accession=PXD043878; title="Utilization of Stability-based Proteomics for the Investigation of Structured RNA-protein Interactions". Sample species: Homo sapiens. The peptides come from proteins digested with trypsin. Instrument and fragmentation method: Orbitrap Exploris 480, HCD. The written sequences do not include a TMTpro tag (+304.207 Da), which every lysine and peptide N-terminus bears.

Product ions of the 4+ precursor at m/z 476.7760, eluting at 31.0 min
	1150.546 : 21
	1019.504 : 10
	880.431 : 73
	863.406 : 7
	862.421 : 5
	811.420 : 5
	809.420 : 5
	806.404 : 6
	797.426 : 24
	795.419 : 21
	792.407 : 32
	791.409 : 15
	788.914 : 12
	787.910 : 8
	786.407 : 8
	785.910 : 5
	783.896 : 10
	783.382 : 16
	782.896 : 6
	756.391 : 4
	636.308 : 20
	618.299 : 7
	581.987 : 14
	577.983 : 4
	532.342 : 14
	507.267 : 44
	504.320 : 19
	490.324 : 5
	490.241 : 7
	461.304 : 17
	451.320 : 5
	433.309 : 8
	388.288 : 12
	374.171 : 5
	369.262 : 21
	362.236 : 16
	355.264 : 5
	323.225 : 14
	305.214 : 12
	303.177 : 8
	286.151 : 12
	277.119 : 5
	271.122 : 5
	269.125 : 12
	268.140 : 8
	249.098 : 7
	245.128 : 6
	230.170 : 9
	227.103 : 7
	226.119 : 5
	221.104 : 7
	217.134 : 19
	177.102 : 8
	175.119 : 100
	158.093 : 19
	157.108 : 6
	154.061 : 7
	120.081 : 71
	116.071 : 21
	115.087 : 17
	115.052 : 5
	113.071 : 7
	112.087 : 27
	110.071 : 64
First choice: KMRPFEGFQR, probability 0.99
Mods: only the fixed ones; Chemical formula: C74[13C]14H140N20[15N]4O20S; Calculated monoisotopic mass: 1903.0748 Da; Explained intensity: 54%; Backbone bonds with an ion: 7 of 9; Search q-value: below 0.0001; Protein's organism: Homo sapiens; Precursor neutral mass: 1903.075 Da
Annotation: 175.12 = y1; 303.18 = y2; 507.27 = y4; 636.31 = y5; 783.38 = y6; 880.43 = y7; 369.26 = b1^2; 157.11 = y1-H2O; 158.09 = y1-NH3; 286.15 = y2-NH3; 490.24 = y4-NH3; 618.30 = y5-H2O; 862.42 = y7-H2O; 863.41 = y7-NH3; 1019.50 = y8-NH3; 1150.55 = y9-NH3; 504.32 = b3-NH3^2; 217.13 = internal PF-CO; 245.13 = internal PF; 277.12 = internal FE; 374.17 = internal PFE; 112.09 = imm(R-NH3); 120.08 = imm(F); 305.21 = whole tag